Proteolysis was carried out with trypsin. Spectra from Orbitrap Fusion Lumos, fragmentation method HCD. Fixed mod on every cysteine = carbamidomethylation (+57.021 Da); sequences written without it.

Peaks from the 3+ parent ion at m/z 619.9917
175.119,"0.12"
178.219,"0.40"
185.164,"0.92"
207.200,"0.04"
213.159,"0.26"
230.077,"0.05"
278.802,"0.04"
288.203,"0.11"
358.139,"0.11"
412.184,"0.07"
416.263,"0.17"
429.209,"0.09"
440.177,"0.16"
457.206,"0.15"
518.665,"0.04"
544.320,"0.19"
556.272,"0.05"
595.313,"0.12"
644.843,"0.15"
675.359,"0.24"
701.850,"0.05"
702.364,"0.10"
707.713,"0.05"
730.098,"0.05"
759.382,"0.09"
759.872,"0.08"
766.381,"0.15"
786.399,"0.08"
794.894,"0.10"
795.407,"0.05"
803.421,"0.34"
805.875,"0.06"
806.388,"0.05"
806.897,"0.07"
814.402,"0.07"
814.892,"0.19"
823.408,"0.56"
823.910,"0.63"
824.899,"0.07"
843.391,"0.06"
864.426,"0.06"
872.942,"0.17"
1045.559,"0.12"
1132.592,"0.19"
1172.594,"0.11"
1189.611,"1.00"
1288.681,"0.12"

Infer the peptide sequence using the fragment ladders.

The precursor has m/z 619.9917 and charge 3+, which gives a neutral mass of 1856.953 Da.

We read the y series from the C-terminus, starting from water plus a proton (19.018):
y1 175.119: +156.101 = R
y2 288.203: +113.084 = L/I
y3 416.263: +128.060 = Q
y4 544.320: +128.057 = Q
y5 675.359: +131.039 = M
y6 803.421: +128.062 = Q
y 1045.559: +242.138 = a mass that would fit E + L/I, or K + N
y 1132.592: +87.033 = S
y 1189.611: +57.019 = G
y 1288.681: +99.070 = V
End of the y ladder to MH+: 569.28 = a gap (residues unknown)

Together the steps give [569.28 Da]VGS[242.138 Da]QMQQLR, with each open stretch written as its mass. Read L as L or I.

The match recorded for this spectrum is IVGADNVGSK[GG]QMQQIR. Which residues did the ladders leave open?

The gap of 569.28 is IVGADN, calculated 569.281.
The gap of 242.138 is K[GG], calculated 242.138.
Total: 1856.953 Da calculated, 1856.953 Da from the precursor.

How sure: secure, 99%
Labelled peaks: y1 (175.119); y2 (288.203); y3 (416.263); y4 (544.320); y5 (675.359); y6 (803.421); y7 (1045.559); y8 (1132.592); y9 (1189.611); y9++ (595.313); y10 (1288.681); y10++ (644.843); y12++ (759.382); y13++ (794.894); y14++ (823.408); y15++ (872.942); b2 (213.159); y6-NH3 (786.399); y9-NH3 (1172.594); y14-H2O++ (814.402); y14-NH3++ (814.892); y15-NH3++ (864.426); b9-H2O (795.407); a2 (185.164); int(DN) (230.077); int(GADN) (358.139); y14++ isotope (823.910)